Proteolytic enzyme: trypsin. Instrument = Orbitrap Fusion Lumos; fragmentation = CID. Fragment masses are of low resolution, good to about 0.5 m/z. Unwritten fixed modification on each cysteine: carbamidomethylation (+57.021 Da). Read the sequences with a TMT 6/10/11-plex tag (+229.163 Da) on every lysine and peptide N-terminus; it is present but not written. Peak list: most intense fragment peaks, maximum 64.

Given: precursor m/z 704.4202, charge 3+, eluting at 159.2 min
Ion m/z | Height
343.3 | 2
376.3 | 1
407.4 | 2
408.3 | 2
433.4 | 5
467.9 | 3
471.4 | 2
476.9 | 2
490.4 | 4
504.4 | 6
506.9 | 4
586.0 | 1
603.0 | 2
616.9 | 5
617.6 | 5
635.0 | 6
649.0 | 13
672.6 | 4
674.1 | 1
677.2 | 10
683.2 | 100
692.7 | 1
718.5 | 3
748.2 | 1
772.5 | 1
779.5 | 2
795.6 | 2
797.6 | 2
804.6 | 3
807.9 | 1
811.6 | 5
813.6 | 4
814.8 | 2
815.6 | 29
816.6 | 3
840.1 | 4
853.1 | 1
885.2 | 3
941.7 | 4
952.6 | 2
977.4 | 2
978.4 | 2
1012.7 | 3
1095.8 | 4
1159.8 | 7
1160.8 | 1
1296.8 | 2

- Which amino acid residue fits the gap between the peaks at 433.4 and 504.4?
  Observed difference: 71.0. Matching residue: alanine (A). Residue mass: 71.0.

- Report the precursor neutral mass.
  2110.239 Da, obtained as 3 × (m/z − 1.00728).

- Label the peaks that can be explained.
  [(343.3, "b_1"), (408.3, "y_6(2+)"), (433.4, "y_2"), (467.9, "y_7-18(2+)"), (476.9, "y_7(2+)"), (490.4, "b_2"), (504.4, "y_3"), (506.9, "b_7(2+)"), (617.6, "y_4"), (649.0, "b_9(2+)"), (672.6, "a_4"), (718.5, "y_5"), (804.6, "b_12(2+)"), (811.6, "y_13(2+)"), (813.6, "b_5"), (814.8, "b_5 13C"), (815.6, "y_6"), (816.6, "y_6 13C"), (840.1, "b_13(2+)"), (885.2, "y_14(2+)"), (941.7, "b_6"), (952.6, "y_7"), (1012.7, "b_7"), (1159.8, "b_8"), (1160.8, "b_8 13C"), (1296.8, "b_9")]

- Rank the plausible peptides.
  1. LFPLIQAM[Oxidation]HPTLAGK [99%]

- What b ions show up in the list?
  b1, b2, b5, b6, b7, b8, b9, b12 and b13.

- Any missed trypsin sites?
  There are none.

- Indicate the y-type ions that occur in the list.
  y2, y3, y4, y5, y6, y7, y13 and y14.